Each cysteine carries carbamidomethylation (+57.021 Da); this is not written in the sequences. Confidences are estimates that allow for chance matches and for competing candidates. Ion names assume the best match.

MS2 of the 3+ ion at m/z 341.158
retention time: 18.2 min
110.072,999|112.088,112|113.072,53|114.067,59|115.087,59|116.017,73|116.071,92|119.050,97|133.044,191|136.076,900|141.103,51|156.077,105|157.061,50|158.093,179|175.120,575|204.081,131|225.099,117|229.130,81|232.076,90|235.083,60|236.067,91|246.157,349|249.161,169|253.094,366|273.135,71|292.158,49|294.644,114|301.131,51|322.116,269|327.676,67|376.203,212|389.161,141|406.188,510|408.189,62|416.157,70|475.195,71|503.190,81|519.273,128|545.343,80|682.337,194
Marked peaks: y1 +R (175.120), y2 +A (246.157), y3 +C (406.188), y4 +I (519.273), y5 +Y (682.337), b4 (503.190), y1-NH3 (158.093), y2-NH3 (229.130), y3-NH3 (389.161), b3-H2O (322.116), a4 (475.195), int CA-CO (204.081), int DH-CO (225.099), int CA (232.076), int DH (253.094), int HY-CO (273.135), int HY (301.131), int DHY (416.157), immonium H (110.072), immonium R-NH3 (112.088), immonium C(cam) (133.044), immonium Y (136.076)
Candidate: SDHYICAR (prob. 99%)
Elemental formula: C42H64N14O14S
Explained intensity: 79%
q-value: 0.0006
Protein's organism: Equus caballus
Residues whose order the peaks leave open: S1-H3

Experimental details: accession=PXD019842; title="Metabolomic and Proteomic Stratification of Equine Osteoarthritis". Organism of origin: Equus caballus. The sample: material: synovial fluid; extract: native (no depletion). The digesting enzyme was trypsin. Tandem mass spectra were obtained on Q Exactive.